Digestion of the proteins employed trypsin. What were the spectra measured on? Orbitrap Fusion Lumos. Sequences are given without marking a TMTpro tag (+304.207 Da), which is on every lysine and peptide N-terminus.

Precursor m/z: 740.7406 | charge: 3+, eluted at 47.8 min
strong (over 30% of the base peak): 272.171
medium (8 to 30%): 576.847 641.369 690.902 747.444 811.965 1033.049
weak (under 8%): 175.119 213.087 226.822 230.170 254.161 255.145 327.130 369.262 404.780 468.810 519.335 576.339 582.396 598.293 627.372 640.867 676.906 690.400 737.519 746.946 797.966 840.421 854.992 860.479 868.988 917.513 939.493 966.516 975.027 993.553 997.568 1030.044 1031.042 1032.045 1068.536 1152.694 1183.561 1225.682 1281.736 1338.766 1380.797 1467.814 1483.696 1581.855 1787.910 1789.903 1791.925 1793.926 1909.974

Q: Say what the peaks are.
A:
175.119 y1
213.087 internal PD
254.161 y2-H2O
255.145 y2-NH3
272.171 y2
327.130 internal NPD
369.262 b1++
404.780 b2++
468.810 b3++
519.335 b4++
576.847 b5++
598.293 y5
641.369 b6++
690.902 b7++
737.519 b1
747.444 b8++
811.965 b9++
840.421 y7
860.479 b10-NH3++
868.988 b10++
917.513 b11++
939.493 y8
966.516 b12-NH3++
975.027 b12++
1068.536 y9
1152.694 b5
1183.561 y10
1281.736 b6
1380.797 b7
1483.696 y13

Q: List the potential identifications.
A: KAQTDEVLENPDPR
Confidence: 0.99

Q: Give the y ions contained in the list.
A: y1, y2, y5, y7, y8, y9, y10 and y13.

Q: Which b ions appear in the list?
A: b1, b2, b3, b4, b5, b6, b7, b8, b9, b10, b11 and b12.

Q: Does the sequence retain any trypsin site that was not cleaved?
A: 1 found, after K1.

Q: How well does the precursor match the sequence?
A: From the calculated m/z, 740.7420, an error of -2.0 ppm follows.